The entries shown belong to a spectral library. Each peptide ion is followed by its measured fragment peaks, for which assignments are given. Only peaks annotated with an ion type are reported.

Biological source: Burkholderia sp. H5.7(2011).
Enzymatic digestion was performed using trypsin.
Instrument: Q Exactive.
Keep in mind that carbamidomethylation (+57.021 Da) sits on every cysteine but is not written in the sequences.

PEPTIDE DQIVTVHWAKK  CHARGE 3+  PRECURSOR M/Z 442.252
968.569(13.57)(y8) 869.502(61.25)(y7)
768.453(22.56)(y6) 669.385(44.91)(y5)
596.846(9.39)(y10-NH3(2+)) 541.335(15.54)(y9(2+))
532.325(45.07)(y4) 524.260(12.79)(int(TVHW))
523.282(8.68)(int(HWAK)) 484.788(65.76)(y8(2+))
475.784(13.43)(y8-H2O(2+)) 437.251(9.78)(int(VTVH))
435.254(59.28)(y7(2+)) 384.730(16.57)(y6(2+))
346.245(10.97)(y3) 338.182(20.42)(int(TVH))
335.196(28.55)(y5(2+)) 275.209(10.94)(y2)
244.093(99.26)(b2) 227.067(33.83)(b2-NH3)
226.082(15.24)(b2-H2O) 147.113(41.44)(y1)
130.087(26.93)(y1-NH3) 129.103(100.00)(y1-H2O)
110.072(33.76)(imm(H))
Assignment confidence: 99%

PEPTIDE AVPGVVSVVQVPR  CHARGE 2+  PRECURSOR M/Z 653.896
1136.673(17.09)(y11) 1039.615(25.39)(y10)
982.602(14.84)(y9) 883.533(65.53)(y8)
784.466(100.00)(y7) 697.436(21.72)(y6)
598.365(38.65)(y5) 569.344(33.25)(y11(2+) M+1)
568.841(31.84)(y11(2+)) 539.316(2.73)(int(PGVVSV))
499.296(18.25)(y4) 442.274(2.08)(y8(2+))
440.251(9.70)(int(PGVVS)) 424.252(3.88)(b5)
371.238(4.21)(y3) 353.218(30.66)(int(VPGV))
325.185(3.86)(b4) 272.171(16.60)(y2)
268.166(2.52)(b3) 254.149(74.51)(int(VPG))
228.135(2.04)(int(VQ)) 175.119(11.41)(y1)
171.113(8.00)(b2) 158.092(2.42)(y1-NH3)
155.081(54.74)(int(PG)) 143.117(15.81)(a2)
127.087(3.72)(int(PG-CO)) 101.071(2.47)(imm(Q))
Assignment confidence: 99%

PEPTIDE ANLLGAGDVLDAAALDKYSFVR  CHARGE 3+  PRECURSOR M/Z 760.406
1355.685(6.15)(y12) 1240.648(6.50)(y11)
1169.621(5.83)(y10) 1098.586(9.53)(y9)
1029.551(10.24)(y8 M+2) 1028.553(8.44)(y8 M+1)
1027.546(7.05)(y8) 914.465(7.24)(y7)
799.436(10.67)(y6) 671.349(7.73)(y5)
508.284(4.93)(y4) 301.113(10.01)(int(GAGD))
299.170(53.76)(b3) 272.124(4.49)(int(GDV))
271.173(7.29)(a3) 244.092(2.22)(int(AGD))
186.087(100.00)(b2) 175.118(10.08)(y1)
169.060(16.44)(b2-NH3) 158.092(2.38)(a2)
Assignment confidence: 99%